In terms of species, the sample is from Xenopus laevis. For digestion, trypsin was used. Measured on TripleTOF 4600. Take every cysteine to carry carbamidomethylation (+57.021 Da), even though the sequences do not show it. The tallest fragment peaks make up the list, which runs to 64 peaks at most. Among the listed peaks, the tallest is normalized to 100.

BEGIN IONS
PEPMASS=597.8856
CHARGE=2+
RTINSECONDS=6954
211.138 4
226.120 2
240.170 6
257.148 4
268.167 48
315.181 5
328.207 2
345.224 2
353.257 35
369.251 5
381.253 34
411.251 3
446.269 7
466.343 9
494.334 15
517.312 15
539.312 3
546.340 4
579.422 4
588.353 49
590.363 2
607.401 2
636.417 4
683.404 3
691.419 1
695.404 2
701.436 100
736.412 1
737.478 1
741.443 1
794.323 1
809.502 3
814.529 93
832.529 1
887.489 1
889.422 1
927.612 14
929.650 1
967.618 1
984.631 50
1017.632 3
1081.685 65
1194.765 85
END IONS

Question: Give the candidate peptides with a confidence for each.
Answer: IPGIIIAATAVR (confidence 99%)

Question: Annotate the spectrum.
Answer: y3 345.224 | y4 446.269 | y5 517.312 | y6 588.353 | y7 701.436 | y8 814.529 | y9 927.612 | y10 984.631 | y11 1081.685 | b3 268.167 | b4 381.253 | b5 494.334 | y10-17 967.618 | b9-18 832.529 | a3 240.170 | a4 353.257 | a5 466.343 | parent 1194.765 | int. IIAA 369.251

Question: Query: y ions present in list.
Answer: y3, y4, y5, y6, y7, y8, y9, y10 and y11.

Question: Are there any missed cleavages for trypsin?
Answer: No.

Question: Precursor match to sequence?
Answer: Calc. m/z 597.8821, error +5.9 ppm.

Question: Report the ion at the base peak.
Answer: m/z 701.436 is labelled y7, which refers to the last 7 residues (IAATAVR), charge 1+.